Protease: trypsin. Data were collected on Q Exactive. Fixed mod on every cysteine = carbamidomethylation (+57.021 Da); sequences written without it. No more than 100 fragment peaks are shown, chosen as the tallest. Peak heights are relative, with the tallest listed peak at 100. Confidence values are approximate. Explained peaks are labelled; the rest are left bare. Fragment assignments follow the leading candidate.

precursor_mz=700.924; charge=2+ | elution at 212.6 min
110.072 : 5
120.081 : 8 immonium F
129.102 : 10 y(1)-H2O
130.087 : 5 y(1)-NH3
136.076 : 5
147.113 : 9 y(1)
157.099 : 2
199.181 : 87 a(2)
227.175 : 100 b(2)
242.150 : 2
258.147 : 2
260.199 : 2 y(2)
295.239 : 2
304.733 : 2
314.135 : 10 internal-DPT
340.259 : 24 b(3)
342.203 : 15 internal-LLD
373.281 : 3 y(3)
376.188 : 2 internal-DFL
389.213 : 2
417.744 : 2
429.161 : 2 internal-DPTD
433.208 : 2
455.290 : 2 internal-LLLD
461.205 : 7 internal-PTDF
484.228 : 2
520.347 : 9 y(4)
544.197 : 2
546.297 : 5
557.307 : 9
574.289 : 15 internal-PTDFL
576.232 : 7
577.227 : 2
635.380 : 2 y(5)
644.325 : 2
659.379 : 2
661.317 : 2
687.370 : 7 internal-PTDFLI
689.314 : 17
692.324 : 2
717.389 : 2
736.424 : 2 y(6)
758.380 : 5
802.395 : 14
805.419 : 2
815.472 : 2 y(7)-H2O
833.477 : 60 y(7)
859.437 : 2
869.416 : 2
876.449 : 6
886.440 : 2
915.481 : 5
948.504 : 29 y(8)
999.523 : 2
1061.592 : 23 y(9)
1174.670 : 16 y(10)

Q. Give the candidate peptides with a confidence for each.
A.
* LLLLDPTDFLIK - 99%